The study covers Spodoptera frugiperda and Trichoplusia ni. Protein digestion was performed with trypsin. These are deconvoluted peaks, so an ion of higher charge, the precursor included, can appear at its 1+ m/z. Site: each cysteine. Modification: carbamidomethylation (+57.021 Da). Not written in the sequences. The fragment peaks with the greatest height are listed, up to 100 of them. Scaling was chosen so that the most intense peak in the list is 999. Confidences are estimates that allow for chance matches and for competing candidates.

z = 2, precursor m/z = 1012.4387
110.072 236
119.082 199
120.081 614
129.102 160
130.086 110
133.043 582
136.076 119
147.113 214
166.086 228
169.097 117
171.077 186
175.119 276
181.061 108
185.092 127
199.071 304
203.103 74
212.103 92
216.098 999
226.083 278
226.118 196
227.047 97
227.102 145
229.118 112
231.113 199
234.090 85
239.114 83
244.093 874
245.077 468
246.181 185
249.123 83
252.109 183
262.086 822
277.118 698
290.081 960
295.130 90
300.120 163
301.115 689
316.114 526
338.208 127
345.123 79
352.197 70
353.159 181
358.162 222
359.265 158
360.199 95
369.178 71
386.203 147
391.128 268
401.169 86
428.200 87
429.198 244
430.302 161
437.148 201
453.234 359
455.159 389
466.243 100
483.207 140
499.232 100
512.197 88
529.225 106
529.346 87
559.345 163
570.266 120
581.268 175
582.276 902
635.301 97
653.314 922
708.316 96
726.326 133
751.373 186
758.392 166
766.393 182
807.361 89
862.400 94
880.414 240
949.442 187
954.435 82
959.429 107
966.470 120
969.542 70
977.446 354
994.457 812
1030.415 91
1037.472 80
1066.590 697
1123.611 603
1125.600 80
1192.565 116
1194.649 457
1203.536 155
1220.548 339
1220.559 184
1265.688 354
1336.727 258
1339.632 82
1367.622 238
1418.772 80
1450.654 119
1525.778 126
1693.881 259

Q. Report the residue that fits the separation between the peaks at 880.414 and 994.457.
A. A gap of 114.043 fits asparagine (N), residue mass 114.043.

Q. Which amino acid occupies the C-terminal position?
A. Phenylalanine (F).

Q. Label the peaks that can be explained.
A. 166.086 y1 | 295.130 y2 | 455.159 y3 | 1030.415 y8 | 244.093 b2 | 301.115 b3 | 529.225 b5 | 880.414 b8 | 994.457 b9 | 1220.559 b11 | 1367.622 b12 | 277.118 y2-H2O | 437.148 y3-H2O | 226.083 b2-H2O | 512.197 b5-NH3 | 726.326 b7-NH3 | 1203.536 b11-NH3 | 1450.654 b13-H2O | 216.098 a2 | 966.470 a9 | 1192.565 a11 | 1339.632 a12 | 352.197 internal-LTH | 353.159 internal-THN | 391.128 internal-TCE | 466.243 internal-LTHN | 110.072 H immonium | 120.081 F immonium | 133.043 C(cam) immonium

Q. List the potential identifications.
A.
* NEGIDLTHNPEFTTCEF (confidence 0.99)

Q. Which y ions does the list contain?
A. y1, y2, y3 and y8.